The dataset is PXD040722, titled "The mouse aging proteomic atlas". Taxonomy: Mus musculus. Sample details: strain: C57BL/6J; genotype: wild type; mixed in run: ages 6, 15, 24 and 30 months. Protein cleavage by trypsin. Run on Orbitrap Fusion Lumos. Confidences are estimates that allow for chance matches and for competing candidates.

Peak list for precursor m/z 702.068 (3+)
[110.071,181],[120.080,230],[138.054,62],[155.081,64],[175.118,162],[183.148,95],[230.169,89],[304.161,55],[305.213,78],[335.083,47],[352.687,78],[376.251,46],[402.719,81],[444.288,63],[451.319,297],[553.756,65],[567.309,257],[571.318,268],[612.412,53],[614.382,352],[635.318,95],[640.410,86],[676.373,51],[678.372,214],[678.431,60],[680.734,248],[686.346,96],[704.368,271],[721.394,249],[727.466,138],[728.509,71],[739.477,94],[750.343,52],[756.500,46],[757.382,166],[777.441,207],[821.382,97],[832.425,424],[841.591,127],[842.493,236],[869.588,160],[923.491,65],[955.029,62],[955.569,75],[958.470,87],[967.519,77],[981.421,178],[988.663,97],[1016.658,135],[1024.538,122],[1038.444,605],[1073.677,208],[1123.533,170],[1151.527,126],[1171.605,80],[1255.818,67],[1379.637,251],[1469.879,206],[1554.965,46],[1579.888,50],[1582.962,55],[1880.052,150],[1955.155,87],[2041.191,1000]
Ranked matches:
1. [TMTpro]-RPVVLFGPIADIAM[Oxidation]ER [0.99]
Mods: a TMTpro tag on the N-terminus and oxidation on M14; Chemical formula: C89[13C]7H159N23[15N]2O25S; Share of listed intensity explained: 33%; Cleavages seen: 10 of 15; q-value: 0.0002; Source protein: Tight junction protein 2 (Tjp2, Q9Z0U1); Residues whose order the peaks leave open: R1-V4, P8-I9, A13-M14
Annotated peaks:
120.080 imm F
175.118 y(1)+
304.161 y(2)+
305.213 cleaved tag
571.318 y(5)-CH4SO+
635.318 y(5)+
640.410 b(3)-NH3+
680.734 precursor-CH4SO+++
686.346 y(6)-CH4SO+
728.509 a(4)+
739.477 b(4)-NH3+
750.343 y(6)+
756.500 b(4)+
757.382 y(7)-CH4SO+
821.382 y(7)+
841.591 a(5)+
869.588 b(5)+
967.519 y(9)-CH4SO+
988.663 a(6)+
1016.658 b(6)+
1024.538 y(10)-CH4SO+
1073.677 b(7)+
1171.605 y(11)-CH4SO+
1469.879 b(11)+
1554.965 a(12)+
1579.888 y(15)-CH4SO+
1582.962 b(12)+